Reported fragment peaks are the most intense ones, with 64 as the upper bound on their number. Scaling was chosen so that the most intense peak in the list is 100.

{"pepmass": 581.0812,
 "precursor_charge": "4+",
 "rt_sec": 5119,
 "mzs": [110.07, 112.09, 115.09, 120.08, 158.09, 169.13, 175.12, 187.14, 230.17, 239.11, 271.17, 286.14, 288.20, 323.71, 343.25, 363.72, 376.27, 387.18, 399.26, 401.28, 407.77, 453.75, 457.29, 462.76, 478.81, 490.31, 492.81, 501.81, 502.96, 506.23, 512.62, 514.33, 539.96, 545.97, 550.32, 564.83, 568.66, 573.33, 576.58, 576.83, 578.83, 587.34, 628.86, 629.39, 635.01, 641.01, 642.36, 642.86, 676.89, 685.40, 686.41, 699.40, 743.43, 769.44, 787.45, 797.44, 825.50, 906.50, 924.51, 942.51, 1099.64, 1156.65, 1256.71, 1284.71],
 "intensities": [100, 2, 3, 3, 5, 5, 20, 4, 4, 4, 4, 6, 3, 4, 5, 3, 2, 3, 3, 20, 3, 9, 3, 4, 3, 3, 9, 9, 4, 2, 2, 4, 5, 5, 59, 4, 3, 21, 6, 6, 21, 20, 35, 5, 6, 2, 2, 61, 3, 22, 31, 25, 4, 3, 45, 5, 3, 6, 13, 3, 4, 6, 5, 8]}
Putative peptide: (tmt)-LFRPVAADGQLHTLGDLLR, very strong
Elemental formula: C102[13C]4H174N29[15N]O28
Monoisotopic mass: 2320.3218 Da
Bonds covered: 15 of 18
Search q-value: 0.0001
Species: Mus musculus
Observed mass: 2320.296 Da
Order not fixed by the main ion series: P4-A6, G15-D16
Annotation: y1 = 175.12, y2 = 288.20, y3 = 401.28, y5 = 573.33, y6 = 686.41, y7 = 787.45, y8 = 924.51, y8^2+ = 462.76, b1 = 343.25, b2 = 490.31, b3^2+ = 323.71, b6^2+ = 457.29, b7^2+ = 492.81, b8 = 1099.64, b8^2+ = 550.32, b9 = 1156.65, b9^2+ = 578.83, b10 = 1284.71, b10^2+ = 642.86, b11^2+ = 699.40, b13^3+ = 545.97, b16^3+ = 641.01, y1-NH3 = 158.09, y2-NH3 = 271.17, y7-H2O = 769.44, y8-H2O = 906.50, y8-H2O^2+ = 453.75, b4-NH3^2+ = 363.72, b5-NH3 = 825.50, a10 = 1256.71, parent-H2O^4+ = 576.58, parent-NH3^4+ = 576.83, int. HT = 239.11, int. LGD = 286.14, int. TLGD = 387.18, immonium H = 110.07, immonium R-NH3 = 112.09, immonium F = 120.08, whole tag = 230.17

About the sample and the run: Organism of origin: Mus musculus. Recorded for this sample: run type: fraction series; material: striatum; mixed conditions: vehicle + L-dopa and sitagliptin + L-dopa; fraction: fraction 01. For digestion, trypsin was used. Instrument: Orbitrap Exploris 240, HCD.